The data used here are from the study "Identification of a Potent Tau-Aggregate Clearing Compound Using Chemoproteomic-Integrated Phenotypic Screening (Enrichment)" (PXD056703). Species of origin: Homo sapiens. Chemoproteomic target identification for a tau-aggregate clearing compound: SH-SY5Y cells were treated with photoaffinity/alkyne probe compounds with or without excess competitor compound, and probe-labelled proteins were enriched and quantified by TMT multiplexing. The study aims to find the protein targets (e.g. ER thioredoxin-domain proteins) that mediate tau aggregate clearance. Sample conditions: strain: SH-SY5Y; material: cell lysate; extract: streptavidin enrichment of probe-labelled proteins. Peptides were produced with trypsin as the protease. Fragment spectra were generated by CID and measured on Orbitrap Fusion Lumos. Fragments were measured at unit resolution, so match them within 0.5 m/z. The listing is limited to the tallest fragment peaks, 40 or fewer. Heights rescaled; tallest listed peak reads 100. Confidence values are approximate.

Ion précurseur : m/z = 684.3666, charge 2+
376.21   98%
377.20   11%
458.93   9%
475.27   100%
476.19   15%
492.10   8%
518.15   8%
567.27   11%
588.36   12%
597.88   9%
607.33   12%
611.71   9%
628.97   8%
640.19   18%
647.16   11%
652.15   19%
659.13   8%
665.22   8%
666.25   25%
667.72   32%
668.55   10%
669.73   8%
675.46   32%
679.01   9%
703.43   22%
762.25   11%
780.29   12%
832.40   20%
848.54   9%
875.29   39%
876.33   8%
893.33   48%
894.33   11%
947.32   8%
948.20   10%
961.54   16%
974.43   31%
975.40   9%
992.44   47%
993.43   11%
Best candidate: SFTAEEDIVK(tmt) [99%]
Modifications: a TMT 6/10/11-plex tag on K10
Cleavages seen: 7 of 9
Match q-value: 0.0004
Protein match: AP-3 complex subunit beta-2 (AP3B2, Q13367)
Measured neutral mass: 1366.719 Da
Fragment annotation: y1 +K(tmt) at 376.21, y2 +V at 475.27, y3 +I at 588.36, y4 +D at 703.43, y5 +E at 832.40, y6 +E at 961.54, y8²⁺ +TA at 567.27, b6 at 665.22, b7 +D at 780.29, b8 +I at 893.33, b9 +V at 992.44, b5-H2O at 518.15, b6-H2O at 647.16, b7-H2O at 762.25, b8-H2O at 875.29, b9-H2O at 974.43, p-H2O²⁺ at 675.46, y1 13C at 377.20, y2 13C at 476.19, b8-H2O 13C at 876.33, b8 13C at 894.33, b9-H2O 13C at 975.40, b9 13C at 993.43